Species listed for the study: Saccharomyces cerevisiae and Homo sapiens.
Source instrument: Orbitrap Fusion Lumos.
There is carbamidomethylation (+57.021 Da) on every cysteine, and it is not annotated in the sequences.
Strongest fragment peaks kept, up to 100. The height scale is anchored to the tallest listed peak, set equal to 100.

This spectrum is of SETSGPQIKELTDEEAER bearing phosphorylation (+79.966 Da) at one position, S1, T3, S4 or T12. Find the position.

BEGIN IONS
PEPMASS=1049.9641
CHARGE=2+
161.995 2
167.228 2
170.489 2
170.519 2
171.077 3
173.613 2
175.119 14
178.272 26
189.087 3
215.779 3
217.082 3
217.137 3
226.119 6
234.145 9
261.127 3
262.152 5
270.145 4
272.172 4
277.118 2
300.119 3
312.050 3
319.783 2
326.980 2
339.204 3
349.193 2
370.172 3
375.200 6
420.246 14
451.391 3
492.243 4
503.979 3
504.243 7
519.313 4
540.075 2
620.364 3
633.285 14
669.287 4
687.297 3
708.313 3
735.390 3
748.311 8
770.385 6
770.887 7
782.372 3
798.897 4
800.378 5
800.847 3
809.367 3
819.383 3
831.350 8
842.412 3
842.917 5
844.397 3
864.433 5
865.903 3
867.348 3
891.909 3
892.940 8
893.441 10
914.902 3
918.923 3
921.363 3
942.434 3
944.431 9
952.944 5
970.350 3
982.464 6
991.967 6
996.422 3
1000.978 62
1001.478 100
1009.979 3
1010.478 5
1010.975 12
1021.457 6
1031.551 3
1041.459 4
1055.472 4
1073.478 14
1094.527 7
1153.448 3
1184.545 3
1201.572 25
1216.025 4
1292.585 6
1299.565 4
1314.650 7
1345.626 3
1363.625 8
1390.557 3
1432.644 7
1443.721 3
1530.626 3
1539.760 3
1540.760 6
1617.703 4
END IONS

The site turns out to be T12: SETSGPQIKELT[+79.9663]DEEAER. The ions b_7 at 687.297, b_8 at 800.378 and y_13++ at 819.383 fit T12 and not S4. Ion evidence (b_7 at 687.297, b_8 at 800.378 and y_13++ at 819.383) fits T12, not T3. Judged by b_7 at 687.297, b_8 at 800.378 and y_13++ at 819.383, the fit is to T12 and not to S1.

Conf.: very strong
Matched peaks: 175.119 y_1, 375.200 y_3, 504.243 y_4, 633.285 y_5, 748.311 y_6, 819.383 y_13++, 217.082 b_2, 687.297 b_7, 800.378 b_8, 831.350 y_7-H3PO4, 944.431 y_8-H3PO4, 1073.478 y_9-H3PO4, 1153.448 y_9-H2O, 1201.572 y_10-H3PO4, 1314.650 y_11-H3PO4, 1539.760 y_13-H3PO4, 770.385 y_13-H3PO4++, 798.897 y_14-H3PO4++, 842.412 y_15-H3PO4++, 892.940 y_16-H3PO4++, 300.119 b_3-H2O, 669.287 b_7-H2O, 782.372 b_8-H2O, 189.087 a_2, 1000.978 prec-H3PO4++, 1041.459 prec-NH3++, 339.204 int. PQI, 370.172 int. SGPQ, 770.887 y_13-H3PO4++ isotope, 842.917 y_15-H3PO4++ isotope, 893.441 y_16-H3PO4++ isotope, 1001.478 prec-H3PO4++ isotope, 1540.760 y_13-H3PO4 isotope